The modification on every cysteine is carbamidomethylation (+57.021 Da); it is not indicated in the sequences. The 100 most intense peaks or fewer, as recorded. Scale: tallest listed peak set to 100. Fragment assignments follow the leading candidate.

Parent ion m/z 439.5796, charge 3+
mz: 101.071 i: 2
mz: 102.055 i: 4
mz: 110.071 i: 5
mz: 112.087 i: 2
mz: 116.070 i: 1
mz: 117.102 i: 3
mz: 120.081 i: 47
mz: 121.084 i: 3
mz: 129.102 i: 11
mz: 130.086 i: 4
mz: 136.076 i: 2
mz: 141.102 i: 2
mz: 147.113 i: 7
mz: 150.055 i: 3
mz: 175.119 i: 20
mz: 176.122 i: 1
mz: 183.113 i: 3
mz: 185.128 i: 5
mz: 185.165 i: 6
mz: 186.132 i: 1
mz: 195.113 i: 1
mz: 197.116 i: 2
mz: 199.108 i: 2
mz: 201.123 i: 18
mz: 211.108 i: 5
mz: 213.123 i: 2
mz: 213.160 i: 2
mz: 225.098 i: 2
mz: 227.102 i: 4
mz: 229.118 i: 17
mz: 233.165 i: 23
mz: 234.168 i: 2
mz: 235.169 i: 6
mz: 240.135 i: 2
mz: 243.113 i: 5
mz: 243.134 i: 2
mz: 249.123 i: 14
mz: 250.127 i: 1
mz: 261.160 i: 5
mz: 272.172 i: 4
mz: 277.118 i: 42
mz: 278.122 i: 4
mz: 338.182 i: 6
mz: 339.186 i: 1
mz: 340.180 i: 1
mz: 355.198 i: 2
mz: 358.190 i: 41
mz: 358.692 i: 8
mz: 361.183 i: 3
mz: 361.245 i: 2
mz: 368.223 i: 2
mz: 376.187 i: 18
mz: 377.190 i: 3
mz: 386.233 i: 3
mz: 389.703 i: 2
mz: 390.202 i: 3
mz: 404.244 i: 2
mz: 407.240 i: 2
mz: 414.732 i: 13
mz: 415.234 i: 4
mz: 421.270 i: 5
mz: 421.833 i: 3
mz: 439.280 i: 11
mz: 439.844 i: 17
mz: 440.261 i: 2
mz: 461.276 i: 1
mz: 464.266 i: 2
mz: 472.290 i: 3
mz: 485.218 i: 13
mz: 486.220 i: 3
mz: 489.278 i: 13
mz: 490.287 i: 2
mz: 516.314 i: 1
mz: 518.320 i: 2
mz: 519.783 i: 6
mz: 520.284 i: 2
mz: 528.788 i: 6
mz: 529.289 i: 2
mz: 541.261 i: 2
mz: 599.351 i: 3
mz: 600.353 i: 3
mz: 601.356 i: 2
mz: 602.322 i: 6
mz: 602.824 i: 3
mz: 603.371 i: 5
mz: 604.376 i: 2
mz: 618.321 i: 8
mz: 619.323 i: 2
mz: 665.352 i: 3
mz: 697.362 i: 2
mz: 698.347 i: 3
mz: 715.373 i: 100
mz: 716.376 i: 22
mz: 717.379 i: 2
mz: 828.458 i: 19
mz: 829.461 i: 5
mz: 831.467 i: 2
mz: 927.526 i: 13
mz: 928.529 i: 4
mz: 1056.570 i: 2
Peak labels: y1 +R (175.119), y3 +AD (361.183), y5 +EK (618.321), y6 +P (715.373), y6(2+) (358.190), y7(2+) +L (414.732), y8 +V (927.526), y8(2+) (464.266), y9 +E (1056.570), y9(2+) (528.788), y10(2+) +F (602.322), b2 +IF (261.160), b3 +E (390.202), b7 (828.458), y6-18 (697.362), y6-17 (698.347), y9-18(2+) (519.783), a2 (233.165), int VL-28 (185.165), int PE-28 (199.108), int EV-28 (201.123), int EV-18 (211.108), int VL (213.160), int PE (227.102), int EV (229.118), int FE-28 (249.123), int FE (277.118), int PEK (355.198), int FEV (376.187), int PEKAD (541.261), imm(E) (102.055), imm(R-17) (112.087), imm(F) (120.081), imm(F) isotope (121.084), y1 isotope (176.122), a2 isotope (234.168), int FE-28 isotope (250.127), int FE isotope (278.122), y6(2+) isotope (358.692), int FEV isotope (377.190), y7(2+) isotope (415.234), y9-18(2+) isotope (520.284), y9(2+) isotope (529.289), y10(2+) isotope (602.824), y5 isotope (619.323), y6 isotope (716.376), y6 2nd isotope (717.379), b7 isotope (829.461), y8 isotope (928.529)
Interpretation: IFEVLPEKADR, near certain, 99%
Modifications: none
Calculated mass: 1315.7136 Da
Precursor mass error: +2.6 ppm
Bonds covered: 9 of 10
Peptide ends: one end was not made by the enzyme
Order not shown by the fragments: A9-D10

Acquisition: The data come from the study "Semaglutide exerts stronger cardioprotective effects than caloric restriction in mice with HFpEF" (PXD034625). This sample is of Mus musculus origin. Sample conditions: material: blood plasma. Proteins were cut into peptides with trypsin. The experiment used HCD for fragmentation.